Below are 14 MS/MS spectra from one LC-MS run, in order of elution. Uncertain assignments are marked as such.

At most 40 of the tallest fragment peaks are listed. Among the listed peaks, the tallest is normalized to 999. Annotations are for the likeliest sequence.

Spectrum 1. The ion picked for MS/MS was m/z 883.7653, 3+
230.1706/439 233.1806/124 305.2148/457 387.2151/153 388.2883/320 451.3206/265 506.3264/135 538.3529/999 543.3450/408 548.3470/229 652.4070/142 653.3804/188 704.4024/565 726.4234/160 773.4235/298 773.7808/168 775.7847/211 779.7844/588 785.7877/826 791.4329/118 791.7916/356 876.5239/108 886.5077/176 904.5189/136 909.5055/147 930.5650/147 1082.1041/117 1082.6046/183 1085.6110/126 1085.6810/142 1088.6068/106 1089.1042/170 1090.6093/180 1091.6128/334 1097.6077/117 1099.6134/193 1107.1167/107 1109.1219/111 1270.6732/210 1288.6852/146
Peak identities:
538.3529	y2
704.4024	b4-H3PO4
305.2148	intact tag
543.3450	y4^2
451.3206	y1
548.3470	b2
653.3804	y3
1085.6810	y4
904.5189	b6-H3PO4
791.4329	b5-H3PO4
Interpretation: (tmtpro)-SRSS(ph)SIS(ph)S(ph)IDK(tmtpro)DSK(tmtpro)
Confidence in the match: low
Also possible: (tmtpro)-SRSSS(ph)IS(ph)S(ph)IDK(tmtpro)DSK(tmtpro) (very low); (tmtpro)-SRS(ph)SSIS(ph)S(ph)IDK(tmtpro)DSK(tmtpro) (very low)
Protein: Syntaxin-binding protein 5-like (Stxbp5l, Q5DQR4) | Location: 815-828 | Species: Mus musculus

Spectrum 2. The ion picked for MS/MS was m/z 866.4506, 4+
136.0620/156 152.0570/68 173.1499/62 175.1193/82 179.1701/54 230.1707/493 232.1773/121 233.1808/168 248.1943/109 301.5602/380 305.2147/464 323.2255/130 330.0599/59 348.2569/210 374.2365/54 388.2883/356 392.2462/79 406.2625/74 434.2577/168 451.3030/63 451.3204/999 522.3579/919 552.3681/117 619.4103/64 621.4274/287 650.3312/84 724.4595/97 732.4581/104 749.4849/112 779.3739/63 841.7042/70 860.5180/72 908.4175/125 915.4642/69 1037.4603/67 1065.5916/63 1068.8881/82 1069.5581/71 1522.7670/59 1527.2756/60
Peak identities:
451.3204	y1
522.3579	y2
305.2147	intact tag
621.4274	y3
434.2577	b1
908.4175	b5
749.4849	y4
732.4581	y4-NH3
650.3312	b3
406.2625	a1
860.5180	y5-H2O
841.7042	p-H3PO4^4
1037.4603	b6
779.3739	b4
Interpretation: (tmtpro)-ESEEEEK(tmtpro)K(tmtpro)EES(ph)AGEEQVAK(tmtpro) at M+1
Confidence in the match: very high
Matched intensity: 52% | Protein: Neurofilament light polypeptide (Nefl, P08551) | Location: 522-540 | Species: Mus musculus

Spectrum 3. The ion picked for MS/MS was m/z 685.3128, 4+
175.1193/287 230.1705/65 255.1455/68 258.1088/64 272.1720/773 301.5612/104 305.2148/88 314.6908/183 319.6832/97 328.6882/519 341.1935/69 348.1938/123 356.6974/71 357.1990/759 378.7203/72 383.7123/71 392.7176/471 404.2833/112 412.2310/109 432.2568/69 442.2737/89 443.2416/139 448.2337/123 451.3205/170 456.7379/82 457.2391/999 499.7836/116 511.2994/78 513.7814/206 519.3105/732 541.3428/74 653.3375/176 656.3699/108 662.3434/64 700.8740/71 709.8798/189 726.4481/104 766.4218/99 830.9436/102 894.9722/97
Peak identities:
457.2391	b6^2
272.1720	y2
357.1990	b4^2
519.3105	b2
328.6882	b3^2
392.7176	b5^2
175.1193	y1
513.7814	b7^2
448.2337	b6-H2O^2
348.1938	b4-H2O^2
404.2833	b1
412.2310	y4-H3PO4
656.3699	b3
766.4218	b5-H2O
319.6832	b3-H2O^2
305.2148	intact tag
511.2994	y5-H3PO4
383.7123	b5-H2O^2
341.1935	y3-H3PO4
255.1455	y2-NH3
258.1088	GAE internal
Interpretation: (tmtpro)-VDHGAEIITQS(ph)PSRSS(ph)VAS(ph)PR
Confidence in the match: very low
Also possible: (tmtpro)-VDHGAEIITQS(ph)PSRS(ph)SVAS(ph)PR (very low); (tmtpro)-VDHGAEIITQS(ph)PS(ph)RSSVAS(ph)PR (very low); (tmtpro)-VDHGAEIIT(ph)QS(ph)PSRSSVAS(ph)PR (very low)

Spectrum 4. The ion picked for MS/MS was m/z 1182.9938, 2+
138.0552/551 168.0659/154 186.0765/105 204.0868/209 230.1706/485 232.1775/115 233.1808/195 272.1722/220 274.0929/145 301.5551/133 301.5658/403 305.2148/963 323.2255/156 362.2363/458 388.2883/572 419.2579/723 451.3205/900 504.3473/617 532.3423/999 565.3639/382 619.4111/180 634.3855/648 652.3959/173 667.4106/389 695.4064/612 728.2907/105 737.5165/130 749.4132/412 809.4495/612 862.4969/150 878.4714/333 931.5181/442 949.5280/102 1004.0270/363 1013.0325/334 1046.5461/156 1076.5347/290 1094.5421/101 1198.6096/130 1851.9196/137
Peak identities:
532.3423	b3
305.2148	intact tag
451.3205	y1
419.2579	b2
634.3855	y3-H3PO4
504.3473	a3
809.4495	b5
695.4064	b4
362.2363	b1
749.4132	y4-H3PO4
667.4106	a4
565.3639	y2
878.4714	b6-H3PO4
862.4969	y5-H3PO4
Interpretation: (tmtpro)-GGLYNS(ph)M(ox)DS(ph)LDS(ph)NK(tmtpro)
Confidence in the match: very high
Matched intensity: 57% | Protein: Disks large-associated protein 2 (Dlgap2, Q8BJ42) | Location: 662-675 | Species: Mus musculus

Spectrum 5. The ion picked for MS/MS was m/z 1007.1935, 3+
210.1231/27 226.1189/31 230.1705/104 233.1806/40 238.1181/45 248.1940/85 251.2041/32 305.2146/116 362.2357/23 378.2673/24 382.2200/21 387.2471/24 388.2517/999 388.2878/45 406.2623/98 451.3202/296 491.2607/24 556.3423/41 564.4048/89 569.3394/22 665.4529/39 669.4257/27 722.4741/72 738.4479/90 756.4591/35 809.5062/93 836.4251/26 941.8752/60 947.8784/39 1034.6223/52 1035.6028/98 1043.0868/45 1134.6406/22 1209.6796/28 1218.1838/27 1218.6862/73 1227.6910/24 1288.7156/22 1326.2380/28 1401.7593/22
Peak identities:
451.3202	y1
305.2146	intact tag
809.5062	y5
564.4048	y2
722.4741	y4
1034.6223	y7
556.3423	b3-H3PO4
665.4529	y3
756.4591	b5-H3PO4
669.4257	b4-H3PO4
836.4251	b5-H2O
569.3394	b8-H3PO4^2
382.2200	PQR internal
Interpretation: (tmtpro)-T(ph)PALSPQRPLTT(ph)QQPQSGTLK(tmtpro) at M+2
Confidence in the match: low
Also possible: (tmtpro)-T(ph)PALSPQRPLT(ph)TQQPQSGTLK(tmtpro) at M+2 (low)
Protein: Synapsin-2 (Syn2, Q64332) | Location: 422-442 | Species: Mus musculus

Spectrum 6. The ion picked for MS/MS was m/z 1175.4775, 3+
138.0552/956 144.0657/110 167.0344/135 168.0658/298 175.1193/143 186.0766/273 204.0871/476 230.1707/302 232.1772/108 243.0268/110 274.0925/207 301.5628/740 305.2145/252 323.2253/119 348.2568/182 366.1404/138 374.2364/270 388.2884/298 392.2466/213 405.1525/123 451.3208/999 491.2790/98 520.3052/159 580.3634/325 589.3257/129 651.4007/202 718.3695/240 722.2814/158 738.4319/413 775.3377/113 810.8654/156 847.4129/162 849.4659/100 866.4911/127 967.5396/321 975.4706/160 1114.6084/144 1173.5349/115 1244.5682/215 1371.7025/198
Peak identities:
451.3208	y1
738.4319	y4
580.3634	y2
967.5396	y6
305.2145	intact tag
718.3695	b4-H3PO4
392.2466	b1
651.4007	y3
1371.7025	y9
847.4129	b5-H3PO4
975.4706	b6-H3PO4
520.3052	b2
1114.6084	y7
589.3257	b3-H3PO4
866.4911	y5
849.4659	y5-NH3
Interpretation: (tmtpro)-SQS(ph)EEQS(ph)EAS(ph)S(ph)EHLEQFTQSAEK(tmtpro)
Confidence in the match: very high
Matched intensity: 41% | Protein: Soluble lamin-associated protein of 75 kDa (Fam169a, Q5XG69) | Location: 604-626 | Species: Mus musculus

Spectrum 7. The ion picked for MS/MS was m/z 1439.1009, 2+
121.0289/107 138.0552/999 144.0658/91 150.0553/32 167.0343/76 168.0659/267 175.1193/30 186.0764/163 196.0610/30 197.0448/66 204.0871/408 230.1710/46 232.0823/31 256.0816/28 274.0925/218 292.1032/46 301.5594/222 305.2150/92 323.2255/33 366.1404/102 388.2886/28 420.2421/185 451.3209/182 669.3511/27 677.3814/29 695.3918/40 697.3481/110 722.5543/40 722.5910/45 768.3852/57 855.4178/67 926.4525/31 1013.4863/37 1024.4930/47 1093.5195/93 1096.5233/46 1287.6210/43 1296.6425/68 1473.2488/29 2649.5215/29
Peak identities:
420.2421	b1
451.3209	y1
697.3481	b3
305.2150	intact tag
1296.6425	b10-H3PO4
855.4178	b5
768.3852	b4
1024.4930	y6-H3PO4
1096.5233	b8-H2O
695.3918	y3
1013.4863	b7
926.4525	b6
677.3814	y3-H2O
669.3511	a3
Interpretation: (tmtpro)-DYNASASTIS(ph)PPS(ph)S(ph)MEEDK(tmtpro)
Confidence in the match: moderate
Also possible: (tmtpro)-DYNASAST(ph)ISPPS(ph)S(ph)MEEDK(tmtpro) (very low)
Protein: Microtubule-associated protein 1B (Map1b, P14873) | Location: 1195-1213 | Species: Mus musculus

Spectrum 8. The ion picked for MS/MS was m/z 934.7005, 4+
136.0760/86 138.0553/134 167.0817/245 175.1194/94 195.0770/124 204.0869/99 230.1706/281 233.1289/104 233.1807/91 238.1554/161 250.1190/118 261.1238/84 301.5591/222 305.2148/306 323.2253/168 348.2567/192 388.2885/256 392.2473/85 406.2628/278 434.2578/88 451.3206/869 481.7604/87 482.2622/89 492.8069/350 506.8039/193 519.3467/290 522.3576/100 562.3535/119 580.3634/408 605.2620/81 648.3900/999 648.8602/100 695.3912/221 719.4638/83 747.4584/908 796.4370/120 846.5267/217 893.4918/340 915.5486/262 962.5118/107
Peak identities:
648.3900	b3
747.4584	b4
451.3206	y1
580.3634	y2
893.4918	y5
305.2148	intact tag
519.3467	b2
406.2628	b1
915.5486	b6-H3PO4
695.3912	y3
846.5267	b5
796.4370	y4
562.3535	y2-H2O
962.5118	y6-H3PO4
233.1289	PY-CO internal
482.2622	y6-H3PO4^2 isotope
481.7604	y6-H3PO4^2
136.0760	immonium Y
261.1238	PY internal
719.4638	a4
Interpretation: (tmtpro)-TLEVVS(ph)PSQSVTGSAGHTPYYQS(ph)PTDEK(tmtpro) at M+2
Confidence in the match: moderate

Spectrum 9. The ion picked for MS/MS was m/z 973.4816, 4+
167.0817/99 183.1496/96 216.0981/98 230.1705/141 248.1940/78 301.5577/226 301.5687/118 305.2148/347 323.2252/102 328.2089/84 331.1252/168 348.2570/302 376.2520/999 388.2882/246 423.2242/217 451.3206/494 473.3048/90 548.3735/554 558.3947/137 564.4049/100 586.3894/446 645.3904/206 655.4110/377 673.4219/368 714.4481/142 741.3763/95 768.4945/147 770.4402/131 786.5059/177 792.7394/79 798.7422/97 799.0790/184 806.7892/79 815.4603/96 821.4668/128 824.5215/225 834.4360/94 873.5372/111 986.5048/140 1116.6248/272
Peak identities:
376.2520	b1
548.3735	y2
451.3206	y1
586.3894	b3
655.4110	b4-H2O
673.4219	b4
305.2148	intact tag
348.2570	a1
1116.6248	b8
786.5059	b5
331.1252	SQD internal
768.4945	b5-H2O
714.4481	y4-H3PO4
558.3947	a3
873.5372	b6
216.0981	SQ internal
473.3048	b2
Interpretation: [+304.2071]-APISLSQDPS[+79.9663]PPLNGSTTSC[+58.0055]GPDRRTPS[+79.9663]PK[+304.2071] at M+1
Confidence in the match: low
Also possible: [+304.2071]-APISLSQDPSPPLNGSTTSC[+58.0055]GPDRRT[+79.9663]PS[+79.9663]PK[+304.2071] at M+1 (very low); [+304.2071]-APISLSQDPSPPLNGS[+79.9663]TTSC[+58.0055]GPDRRTPS[+79.9663]PK[+304.2071] at M+1 (very low); [+304.2071]-APISLSQDPSPPLNGSTTS[+79.9663]C[+58.0055]GPDRRTPS[+79.9663]PK[+304.2071] at M+1 (very low)

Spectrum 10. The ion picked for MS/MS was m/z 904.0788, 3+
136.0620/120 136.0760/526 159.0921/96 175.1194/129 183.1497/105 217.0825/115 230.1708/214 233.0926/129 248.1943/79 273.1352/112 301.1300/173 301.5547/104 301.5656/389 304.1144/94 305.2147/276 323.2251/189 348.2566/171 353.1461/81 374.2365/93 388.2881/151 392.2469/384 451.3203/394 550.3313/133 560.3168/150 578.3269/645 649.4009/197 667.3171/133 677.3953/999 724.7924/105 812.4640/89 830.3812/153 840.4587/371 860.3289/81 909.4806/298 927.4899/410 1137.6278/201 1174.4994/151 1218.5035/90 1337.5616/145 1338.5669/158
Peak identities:
677.3953	b3
578.3269	b2
136.0760	immonium Y
927.4899	b5
392.2469	b1
840.4587	b4
909.4806	b5-H2O
305.2147	intact tag
1137.6278	b7
649.4009	a3
301.1300	HY internal
1338.5669	y13-H3PO4 isotope
1174.4994	y12-H3PO4
560.3168	b2-H2O
1337.5616	y13-H3PO4
550.3313	a2
217.0825	y2-H2O
273.1352	HY-CO internal
159.0921	immonium W
304.1144	y3-H2O
812.4640	a4
860.3289	y9-H3PO4
Interpretation: (tmtpro)-SWVYSPLHYSARPAS(ph)DGESDT at M+1
Confidence in the match: low
Also possible: (tmtpro)-SWVYSPLHYS(ph)ARPASDGESDT at M+1 (very low); (tmtpro)-SWVYSPLHYSARPASDGES(ph)DT at M+1 (very low)
Protein: Phosphatidylinositol 4-phosphate 5-kinase type-1 gamma (Pip5k1c, O70161) | Location: 641-661 | Species: Mus musculus

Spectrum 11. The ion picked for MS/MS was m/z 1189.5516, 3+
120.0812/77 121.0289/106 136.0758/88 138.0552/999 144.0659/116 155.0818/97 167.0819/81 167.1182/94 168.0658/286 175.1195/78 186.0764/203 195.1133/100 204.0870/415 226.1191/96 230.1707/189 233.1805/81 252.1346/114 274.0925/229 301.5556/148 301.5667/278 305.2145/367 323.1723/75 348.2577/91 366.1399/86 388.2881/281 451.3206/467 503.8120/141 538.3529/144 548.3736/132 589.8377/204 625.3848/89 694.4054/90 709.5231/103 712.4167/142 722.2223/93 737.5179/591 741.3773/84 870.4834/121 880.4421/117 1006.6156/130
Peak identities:
737.5179	b1
451.3206	y1
305.2145	intact tag
589.8377	b6^2
538.3529	y2
712.4167	y4
503.8120	b4^2
1006.6156	b4
870.4834	y6
880.4421	b11-H3PO4^2
252.1346	PPG internal
709.5231	a1
694.4054	y4-H2O
625.3848	y3
136.0758	immonium Y
120.0812	immonium F
Interpretation: (tmtpro)-K(tmtpro)PGDGDS(ph)FYSDFPPGGS(ph)TNSASSSK(tmtpro) at M+2
Confidence in the match: very low
Also possible: (tmtpro)-K(tmtpro)PGDGDSFYS(ph)DFPPGGS(ph)TNSASSSK(tmtpro) at M+2 (very low); (tmtpro)-K(tmtpro)PGDGDS(ph)FYSDFPPGGST(ph)NSASSSK(tmtpro) at M+2 (very low); (tmtpro)-K(tmtpro)PGDGDSFYS(ph)DFPPGGST(ph)NSASSSK(tmtpro) at M+2 (very low)

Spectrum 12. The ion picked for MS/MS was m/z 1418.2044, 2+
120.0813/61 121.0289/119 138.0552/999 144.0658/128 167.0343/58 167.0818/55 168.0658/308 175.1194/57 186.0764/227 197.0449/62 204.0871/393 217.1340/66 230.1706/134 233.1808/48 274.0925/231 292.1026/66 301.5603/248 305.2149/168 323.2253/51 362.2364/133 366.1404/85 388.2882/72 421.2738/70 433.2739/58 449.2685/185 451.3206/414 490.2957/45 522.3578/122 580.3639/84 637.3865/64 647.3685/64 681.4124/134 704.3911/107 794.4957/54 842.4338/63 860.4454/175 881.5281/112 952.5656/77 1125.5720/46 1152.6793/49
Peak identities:
451.3206	y1
449.2685	b2
860.4454	b7-H3PO4
305.2149	intact tag
681.4124	y3
362.2364	b1
881.5281	y5
704.3911	b5
580.3639	y2
952.5656	y6
421.2738	a2
647.3685	b4
794.4957	y4
1152.6793	y8
Interpretation: (tmtpro)-GSPTGSS(ph)PNNASELSLASLTEK(tmtpro)
Confidence in the match: low
Also possible: (tmtpro)-GSPTGS(ph)SPNNASELSLASLTEK(tmtpro) (very low); (tmtpro)-GSPTGSSPNNAS(ph)ELSLASLTEK(tmtpro) (very low)
Protein: Cytospin-B (Specc1, Q5SXY1) | Location: 354-375 | Species: Mus musculus

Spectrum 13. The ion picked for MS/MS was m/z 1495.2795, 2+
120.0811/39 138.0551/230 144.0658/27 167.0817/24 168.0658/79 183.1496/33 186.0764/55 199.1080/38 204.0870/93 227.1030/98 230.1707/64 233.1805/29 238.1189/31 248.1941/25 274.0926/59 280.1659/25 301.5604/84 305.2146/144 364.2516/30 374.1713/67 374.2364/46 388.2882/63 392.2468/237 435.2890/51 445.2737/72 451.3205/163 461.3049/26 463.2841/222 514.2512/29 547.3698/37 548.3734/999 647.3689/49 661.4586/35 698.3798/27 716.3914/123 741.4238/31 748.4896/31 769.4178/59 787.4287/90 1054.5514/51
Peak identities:
548.3734	y2
392.2468	b1
463.2841	b2
451.3205	y1
305.2146	intact tag
716.3914	b5-H3PO4
227.1030	PE internal
787.4287	b6-H3PO4
445.2737	b2-H2O
374.1713	PEF internal
435.2890	a2
647.3689	b4
120.0811	immonium F
199.1080	TP internal
661.4586	y3
748.4896	y4
364.2516	a1
514.2512	PLSTD internal
Interpretation: (tmtpro)-SAPSS(ph)APSTPLSTDAPEFLSIPK(tmtpro) at M+1
Confidence in the match: very low
Also possible: (tmtpro)-SAPSSAPST(ph)PLSTDAPEFLSIPK(tmtpro) at M+1 (very low); (tmtpro)-SAPSSAPSTPLS(ph)TDAPEFLSIPK(tmtpro) at M+1 (very low); (tmtpro)-SAPSSAPSTPLST(ph)DAPEFLSIPK(tmtpro) at M+1 (very low)

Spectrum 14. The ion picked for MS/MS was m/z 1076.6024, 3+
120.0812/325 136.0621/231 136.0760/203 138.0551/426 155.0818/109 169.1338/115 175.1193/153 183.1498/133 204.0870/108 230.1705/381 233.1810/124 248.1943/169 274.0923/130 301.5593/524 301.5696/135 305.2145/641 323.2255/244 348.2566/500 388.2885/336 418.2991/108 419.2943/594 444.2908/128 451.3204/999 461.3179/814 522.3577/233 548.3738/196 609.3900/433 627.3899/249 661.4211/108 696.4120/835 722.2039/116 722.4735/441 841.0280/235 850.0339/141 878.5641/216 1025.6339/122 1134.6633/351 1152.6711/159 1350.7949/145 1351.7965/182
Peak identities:
451.3204	y1
461.3179	b1
305.2145	intact tag
722.4735	y4
609.3900	y3
120.0812	immonium F
627.3899	b3-H3PO4
522.3577	y2
878.5641	y6
1351.7965	y10 isotope
1350.7949	y10
1025.6339	y7
661.4211	DIK(tmtpro) internal
Interpretation: (tmtpro)-RPS(ph)S(ph)PLIDIK(tmtpro)PVEFGVLSAK(tmtpro) at M+2
Confidence in the match: high
Matched intensity: 42% | Protein: Synaptotagmin-17 (Syt17, Q920M7) | Location: 112-131 | Species: Mus musculus

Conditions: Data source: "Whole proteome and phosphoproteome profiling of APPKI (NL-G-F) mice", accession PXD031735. The specimen is from Mus musculus. The sample: material: brain. Digestion: trypsin. The peptide ions were fragmented by HCD; the mass spectrometer was Q Exactive HF.